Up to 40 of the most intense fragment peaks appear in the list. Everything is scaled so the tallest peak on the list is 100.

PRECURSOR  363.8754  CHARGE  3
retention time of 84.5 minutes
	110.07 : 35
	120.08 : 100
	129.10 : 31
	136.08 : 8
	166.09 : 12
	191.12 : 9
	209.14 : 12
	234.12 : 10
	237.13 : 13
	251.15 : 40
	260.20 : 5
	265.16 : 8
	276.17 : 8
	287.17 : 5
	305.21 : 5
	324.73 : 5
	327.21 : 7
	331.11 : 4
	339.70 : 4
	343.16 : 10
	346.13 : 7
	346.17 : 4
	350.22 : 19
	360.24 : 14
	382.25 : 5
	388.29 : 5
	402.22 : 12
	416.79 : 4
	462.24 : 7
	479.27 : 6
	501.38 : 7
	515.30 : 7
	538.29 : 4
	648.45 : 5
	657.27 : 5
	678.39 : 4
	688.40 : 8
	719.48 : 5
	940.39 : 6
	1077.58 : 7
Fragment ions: 166.09 = y1 +F | 265.16 = y2 +V | 402.22 = y3 +H | 515.30 = y4 +I | 276.17 = b2 +FK | 462.24 = b4 +GE | 688.40 = b6 +LI | 209.14 = int. HV-CO | 237.13 = int. HV | 251.15 = int. IH | 350.22 = int. IHV | 110.07 = imm(H) | 120.08 = imm(F)
Proposed peptide: FKGELIHVF
Assignment confidence: almost certain
Other contenders: none in contention
PTMs: none
Chemical formula: C54H80N12O12
Mass error: +2.3 ppm
Share of listed intensity explained: 59%
Backbone bonds with an ion: 6 of 8
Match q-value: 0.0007
From protein: Cytosolic 5'-nucleotidase 3A (NT5C3A, Q9H0P0)
Residues: 242-250
Organism: Homo sapiens
Residues the ladder does not order: F1-K2, G3-E4
Apparently also in the isolation window: EEIAFLKKL [z=3] - 260.20 = y2 | 388.29 = y3 | 501.38 = y4 | 648.45 = y5 | 719.48 = y6

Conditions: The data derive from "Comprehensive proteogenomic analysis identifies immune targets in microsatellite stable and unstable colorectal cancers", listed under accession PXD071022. The biological source of the sample is Homo sapiens. Sample conditions: material: primary tumor tissue (colon); clinical group: colorectal adenocarcinoma; extract: HLA class I peptides (W6/32 immunoprecipitation). Which protease was used? None; the peptides were measured undigested. The spectra were recorded on Orbitrap Ascend.